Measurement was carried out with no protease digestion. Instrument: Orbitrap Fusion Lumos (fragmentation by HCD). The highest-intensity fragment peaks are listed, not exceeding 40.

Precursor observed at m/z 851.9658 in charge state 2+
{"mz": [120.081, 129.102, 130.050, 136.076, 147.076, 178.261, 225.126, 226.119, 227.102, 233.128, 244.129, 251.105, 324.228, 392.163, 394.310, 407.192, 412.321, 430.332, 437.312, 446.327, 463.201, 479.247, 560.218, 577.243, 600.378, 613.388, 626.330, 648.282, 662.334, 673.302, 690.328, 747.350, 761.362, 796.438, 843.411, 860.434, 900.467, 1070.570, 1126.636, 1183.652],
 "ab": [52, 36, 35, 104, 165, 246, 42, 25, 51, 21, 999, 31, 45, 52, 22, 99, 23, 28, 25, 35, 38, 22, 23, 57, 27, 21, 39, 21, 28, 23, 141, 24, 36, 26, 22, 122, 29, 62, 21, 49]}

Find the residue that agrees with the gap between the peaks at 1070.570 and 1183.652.
Spacing 113.082 -> leucine or isoleucine (L/I), residue mass 113.084.

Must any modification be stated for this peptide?
Yep: oxidation on M5.

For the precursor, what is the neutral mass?
With 1.00728 as the proton mass, (m/z − 1.00728) × 2 = 1701.917 Da.

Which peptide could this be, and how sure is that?
  VAPFM[+15.9949]ANIPLLLYPQ - 99%

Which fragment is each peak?
147.076 y1, 244.129 y2, 407.192 y3, 747.350 b7, 860.434 b8, 1070.570 b10, 1183.652 b11, 130.050 y1-NH3, 226.119 y2-H2O, 227.102 y2-NH3, 796.438 b8-CH4SO, 843.411 b8-NH3, 324.228 int(IPL), 392.163 int(PFM[+15.9949]), 437.312 int(IPLL), 463.201 int(APFM[+15.9949]), 577.243 int(PFM[+15.9949]AN), 600.378 int(PLLLY), 690.328 int(PFM[+15.9949]ANI), 120.081 imm F, 136.076 imm Y

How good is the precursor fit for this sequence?
The calculated m/z comes out at 851.9655, for an error of +0.4 ppm.

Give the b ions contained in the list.
b7, b8, b10 and b11.

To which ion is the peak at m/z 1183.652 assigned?
m/z 1183.652 = b11; the first 11 residues (VAPFMANIPLL), charge 1+.